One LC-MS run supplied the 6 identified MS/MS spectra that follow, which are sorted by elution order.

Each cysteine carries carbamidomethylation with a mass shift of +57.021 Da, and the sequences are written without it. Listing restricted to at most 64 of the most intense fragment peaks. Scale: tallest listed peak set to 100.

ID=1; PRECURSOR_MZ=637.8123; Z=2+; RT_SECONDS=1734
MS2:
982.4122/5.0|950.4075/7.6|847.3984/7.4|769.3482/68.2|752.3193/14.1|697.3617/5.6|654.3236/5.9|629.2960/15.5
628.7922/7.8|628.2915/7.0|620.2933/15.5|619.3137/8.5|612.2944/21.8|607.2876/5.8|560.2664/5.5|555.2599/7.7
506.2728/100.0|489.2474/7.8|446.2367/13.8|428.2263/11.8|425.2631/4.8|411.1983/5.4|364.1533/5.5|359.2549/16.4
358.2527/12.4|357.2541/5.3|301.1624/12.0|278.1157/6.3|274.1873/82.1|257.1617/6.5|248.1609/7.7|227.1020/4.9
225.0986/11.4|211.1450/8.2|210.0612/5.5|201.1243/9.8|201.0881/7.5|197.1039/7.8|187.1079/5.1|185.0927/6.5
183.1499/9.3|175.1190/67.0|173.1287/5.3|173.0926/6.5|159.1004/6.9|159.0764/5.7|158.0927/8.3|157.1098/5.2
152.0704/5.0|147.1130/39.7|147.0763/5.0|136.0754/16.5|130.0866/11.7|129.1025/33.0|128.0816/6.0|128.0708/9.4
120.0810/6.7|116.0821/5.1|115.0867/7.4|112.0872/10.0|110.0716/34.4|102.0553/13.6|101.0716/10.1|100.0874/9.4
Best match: RAAEPEDPYAR
ID confidence: strong, 90%
From protein: RRM domain-containing protein (hrpf-1, Q9BIB7)
What each peak is: imm(E) = 102.06, imm(R-17) = 112.09, imm(Y) = 136.08, y1-18 = 157.11, y1-17 = 158.09, y1 = 175.12, b4-17 = 411.20, b4 = 428.23, y4-17 = 489.25, y4 = 506.27, precursor-17^2+ = 629.30, b6 = 654.32, b7-17 = 752.32, b7 = 769.35, y7 = 847.40

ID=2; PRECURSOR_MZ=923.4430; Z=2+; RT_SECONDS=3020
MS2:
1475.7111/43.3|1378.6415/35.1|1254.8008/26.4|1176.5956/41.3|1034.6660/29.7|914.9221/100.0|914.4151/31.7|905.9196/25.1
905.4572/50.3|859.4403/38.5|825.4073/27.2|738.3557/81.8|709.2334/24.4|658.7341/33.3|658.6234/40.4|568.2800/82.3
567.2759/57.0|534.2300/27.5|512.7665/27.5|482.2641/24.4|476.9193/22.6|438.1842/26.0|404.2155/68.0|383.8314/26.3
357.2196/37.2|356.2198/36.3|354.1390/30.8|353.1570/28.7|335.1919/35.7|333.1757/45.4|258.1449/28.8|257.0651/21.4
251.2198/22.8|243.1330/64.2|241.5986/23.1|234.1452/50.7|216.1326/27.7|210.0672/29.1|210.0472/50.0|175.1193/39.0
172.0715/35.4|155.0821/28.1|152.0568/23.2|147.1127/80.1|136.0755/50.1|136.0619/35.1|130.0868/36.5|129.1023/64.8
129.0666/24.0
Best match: QAGNPSDHTLSQQFTSK
ID confidence: very strong, 99%
From protein: FERM domain-containing protein (tln-1, G5EGK1)
What each peak is: y1-18 = 129.10, y1-17 = 130.09, y1 = 147.11, y2-18 = 216.13, y2 = 234.15, y3 = 335.19, b4-18 = 353.16, b4-17 = 354.14, y4 = 482.26, y13^2+ = 738.36, y7 = 825.41, precursor-17^2+ = 914.92, y10 = 1176.60, y12 = 1378.64, y13 = 1475.71

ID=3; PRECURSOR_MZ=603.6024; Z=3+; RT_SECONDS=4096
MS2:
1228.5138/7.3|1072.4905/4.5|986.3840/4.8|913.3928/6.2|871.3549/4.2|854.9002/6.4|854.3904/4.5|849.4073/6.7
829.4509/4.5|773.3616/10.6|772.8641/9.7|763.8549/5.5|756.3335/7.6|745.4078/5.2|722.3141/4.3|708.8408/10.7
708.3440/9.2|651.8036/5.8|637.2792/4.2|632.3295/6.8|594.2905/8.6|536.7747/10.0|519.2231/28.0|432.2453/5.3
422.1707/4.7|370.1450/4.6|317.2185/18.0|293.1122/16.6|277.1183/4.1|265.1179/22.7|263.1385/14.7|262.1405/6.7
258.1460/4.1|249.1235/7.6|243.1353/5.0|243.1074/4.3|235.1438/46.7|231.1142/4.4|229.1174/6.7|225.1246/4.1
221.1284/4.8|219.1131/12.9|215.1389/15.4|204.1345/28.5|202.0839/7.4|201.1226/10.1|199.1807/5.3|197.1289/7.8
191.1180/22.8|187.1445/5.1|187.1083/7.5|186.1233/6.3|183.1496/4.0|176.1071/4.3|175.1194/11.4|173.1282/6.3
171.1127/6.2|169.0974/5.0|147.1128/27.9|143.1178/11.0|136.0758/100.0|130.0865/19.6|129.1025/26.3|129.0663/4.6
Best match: FAFTETNHENVPCDK
ID confidence: strong, 90%
From protein: N-acyl-phosphatidylethanolamine-hydrolyzing phospholipase D 2 (nape-2, Q965X9)
What each peak is: y1-18 = 129.10, y1-17 = 130.09, y1 = 147.11, a2 = 191.12, b2 = 219.11, y2 = 262.14, y3 = 422.17, y4 = 519.22, b11-17^2+ = 637.28, y12^2+ = 722.31

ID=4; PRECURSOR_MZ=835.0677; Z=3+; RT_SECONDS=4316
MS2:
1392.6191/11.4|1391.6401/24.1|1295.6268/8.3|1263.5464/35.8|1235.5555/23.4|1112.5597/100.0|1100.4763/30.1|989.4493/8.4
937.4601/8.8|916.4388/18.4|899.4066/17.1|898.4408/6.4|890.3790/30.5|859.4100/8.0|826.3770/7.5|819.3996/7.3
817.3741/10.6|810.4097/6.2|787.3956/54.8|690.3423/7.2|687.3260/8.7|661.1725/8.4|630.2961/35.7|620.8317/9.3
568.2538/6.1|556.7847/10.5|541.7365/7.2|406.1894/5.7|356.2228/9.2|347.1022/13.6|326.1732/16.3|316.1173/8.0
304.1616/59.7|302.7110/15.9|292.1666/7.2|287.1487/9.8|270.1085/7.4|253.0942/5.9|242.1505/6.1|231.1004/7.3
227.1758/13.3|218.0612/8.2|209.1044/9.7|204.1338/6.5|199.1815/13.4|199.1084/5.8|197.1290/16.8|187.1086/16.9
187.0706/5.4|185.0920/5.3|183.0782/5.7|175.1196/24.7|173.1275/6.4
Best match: FRNPDGPDGSGYKPVEPGTIDER
ID confidence: very strong, 99%
From protein: Spectrin beta chain (unc-70, E0AHA7)
What each peak is: y1 = 175.12, int PV = 197.13, int PDG = 270.11, b2-17 = 287.15, int YK = 292.17, y2 = 304.16, int PVE = 326.17, b11-18^2+ = 541.74, y10^2+ = 556.78, y11^2+ = 620.83, b5 = 630.30, b6 = 687.33, y6 = 690.34, y7 = 787.40, b8 = 899.41, y8 = 916.44, y18^2+ = 937.46, b11 = 1100.48, y10 = 1112.56, b12 = 1263.55, b13 = 1391.64

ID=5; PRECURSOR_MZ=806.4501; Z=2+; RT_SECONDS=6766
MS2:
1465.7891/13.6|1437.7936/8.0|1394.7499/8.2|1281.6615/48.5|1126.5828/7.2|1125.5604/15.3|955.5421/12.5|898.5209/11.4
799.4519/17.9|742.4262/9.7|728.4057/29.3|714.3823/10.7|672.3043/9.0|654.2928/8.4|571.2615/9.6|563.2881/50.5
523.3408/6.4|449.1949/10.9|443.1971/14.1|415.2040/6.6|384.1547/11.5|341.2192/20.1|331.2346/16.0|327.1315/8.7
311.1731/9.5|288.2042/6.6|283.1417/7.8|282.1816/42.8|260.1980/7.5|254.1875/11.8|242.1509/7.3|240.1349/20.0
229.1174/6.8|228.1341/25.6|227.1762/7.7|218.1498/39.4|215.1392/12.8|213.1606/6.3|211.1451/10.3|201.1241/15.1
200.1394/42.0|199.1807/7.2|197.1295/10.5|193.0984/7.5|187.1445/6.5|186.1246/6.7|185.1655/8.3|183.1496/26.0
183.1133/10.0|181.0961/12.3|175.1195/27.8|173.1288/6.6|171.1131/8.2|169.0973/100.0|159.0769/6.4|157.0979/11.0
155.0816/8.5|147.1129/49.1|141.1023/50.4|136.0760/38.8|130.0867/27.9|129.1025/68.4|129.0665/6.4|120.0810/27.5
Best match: GVPIRFEVGPNDLAK
ID confidence: very strong, 99%
From protein: proline--tRNA ligase (pars-1, Q22620)
What each peak is: imm(F) = 120.08, a2 = 129.10, y1-17 = 130.09, y1 = 147.11, b2 = 157.10, y2-18 = 200.14, y2-17 = 201.12, y2 = 218.15, int PND = 327.13, y3 = 331.23, int GPND = 384.15, b5 = 523.34, y7 = 714.38, y13^2+ = 728.41, int PIRFEV = 742.43, b7 = 799.45, b8 = 898.52, b9 = 955.54, b12 = 1281.66, b13 = 1394.75, y13-18 = 1437.79, b14 = 1465.79

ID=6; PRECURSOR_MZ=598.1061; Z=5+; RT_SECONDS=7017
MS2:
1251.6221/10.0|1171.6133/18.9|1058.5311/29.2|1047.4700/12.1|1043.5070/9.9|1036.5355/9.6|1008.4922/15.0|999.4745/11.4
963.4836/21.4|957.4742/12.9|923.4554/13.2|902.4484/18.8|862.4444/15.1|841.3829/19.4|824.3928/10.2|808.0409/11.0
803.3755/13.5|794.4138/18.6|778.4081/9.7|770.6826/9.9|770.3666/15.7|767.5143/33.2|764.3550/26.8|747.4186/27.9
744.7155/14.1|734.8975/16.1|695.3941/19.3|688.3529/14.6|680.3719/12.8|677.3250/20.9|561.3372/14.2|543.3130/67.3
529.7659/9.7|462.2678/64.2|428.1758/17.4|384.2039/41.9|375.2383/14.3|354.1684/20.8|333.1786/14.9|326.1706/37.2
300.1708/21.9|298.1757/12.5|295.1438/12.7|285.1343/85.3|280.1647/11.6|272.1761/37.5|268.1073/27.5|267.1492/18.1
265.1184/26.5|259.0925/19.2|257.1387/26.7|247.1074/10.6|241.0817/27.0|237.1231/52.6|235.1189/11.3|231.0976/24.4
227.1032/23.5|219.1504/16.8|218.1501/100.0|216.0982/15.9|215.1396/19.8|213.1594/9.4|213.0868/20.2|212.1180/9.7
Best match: EEIVFHPEIAEHSPTVLTYNHPIDAK
ID confidence: strong, 90%
From protein: Calponin-homology (CH) domain-containing protein (fln-1, U4PBJ9)
What each peak is: y2 = 218.15, a2 = 231.10, b2-18 = 241.08, b2 = 259.09, int PTV-18 = 280.16, int PTV = 298.18, int PID = 326.17, y3 = 333.18, b3-18 = 354.17, int VFH = 384.20, y9^2+ = 529.77, y5 = 543.31, int PEIAEH = 677.33, y6 = 680.37, y13^2+ = 734.90, y20^3+ = 744.72, y14^2+ = 778.41, y7 = 794.41, y16-18^2+ = 902.45, y8 = 957.47, y9 = 1058.53, y10 = 1171.61

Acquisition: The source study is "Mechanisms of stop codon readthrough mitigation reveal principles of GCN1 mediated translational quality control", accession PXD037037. Organisms in this study: Caenorhabditis elegans and Homo sapiens. Peptides were generated by digestion with trypsin. The spectra come from Q Exactive HF, and fragmentation was by HCD.